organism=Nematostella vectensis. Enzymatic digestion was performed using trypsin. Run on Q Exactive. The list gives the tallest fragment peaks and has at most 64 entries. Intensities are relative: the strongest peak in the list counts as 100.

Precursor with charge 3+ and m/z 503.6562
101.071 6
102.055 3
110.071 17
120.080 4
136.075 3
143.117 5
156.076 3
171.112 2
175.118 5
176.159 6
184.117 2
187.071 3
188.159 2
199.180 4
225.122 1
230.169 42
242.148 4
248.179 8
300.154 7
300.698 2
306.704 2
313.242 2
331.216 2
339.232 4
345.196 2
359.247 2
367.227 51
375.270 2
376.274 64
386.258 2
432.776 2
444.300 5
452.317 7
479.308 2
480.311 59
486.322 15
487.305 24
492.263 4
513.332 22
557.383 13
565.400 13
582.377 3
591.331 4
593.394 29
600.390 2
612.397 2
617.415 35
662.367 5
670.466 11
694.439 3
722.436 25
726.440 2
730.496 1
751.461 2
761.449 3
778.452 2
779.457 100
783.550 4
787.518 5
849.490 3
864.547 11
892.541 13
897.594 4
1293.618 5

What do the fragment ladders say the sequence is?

With m/z 503.6562 and charge 3+, the precursor has a neutral mass of 1507.947 Da.

y ions in order from the C-terminus, measured from water plus a proton (19.018):
y1 376.274: +357.256 = K(+229.16)
y3 617.415: +241.141 = maybe L/I + Q; order not shown
y4 730.496: +113.081 = L/I
y5 787.518: +57.022 = G
Last y -> MH+ (whole peptide): 721.44 = a gap (residues unknown)

b ions in order from the N-terminus, measured from a proton (1.007):
b1 367.227: +366.220 = H with the terminal +229.16
b2 480.311: +113.084 = L/I
b3 593.394: +113.083 = L/I
b4 722.436: +129.042 = E
b5 779.457: +57.021 = G
b6 892.541: +113.084 = L/I
Last b ion to MH+ minus water: 598.40 = a gap (residues unknown)

The steps fix (tmt)-HLLEGL(241.141 Da)K(tmt), where a mass stands for residues that they leave open. I and L are not distinguished.

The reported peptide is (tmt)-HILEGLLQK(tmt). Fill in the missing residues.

The gap of 241.141 is LQ, calculated 241.143.
Peptide mass: 1507.949 Da (calculated).

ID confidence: 99%
Interpreted peaks: 779.457: b5+, 376.274: y1+, 480.311: b2+, 367.227: b1+, 230.169: whole tag, 617.415: y3+, 593.394: b3+, 722.436: b4+, 487.305: y2-NH3+, 110.071: imm H, 486.322: y2-H2O+, 565.400: a3+, 892.541: b6+, 864.547: a6+, 300.154: LEG internal, 452.317: a2+, 101.071: imm Q, 143.117: GL-CO internal, 787.518: y5+, 339.232: a1+, 242.148: LQ internal, 761.449: b5-H2O+, 694.439: a4+, 102.055: imm E, 187.071: EG internal, 300.698: y3-NH3++, 171.112: GL internal, 359.247: y1-NH3+, 600.390: y3-NH3+, 184.117: b1++, 751.461: a5+, 730.496: y4+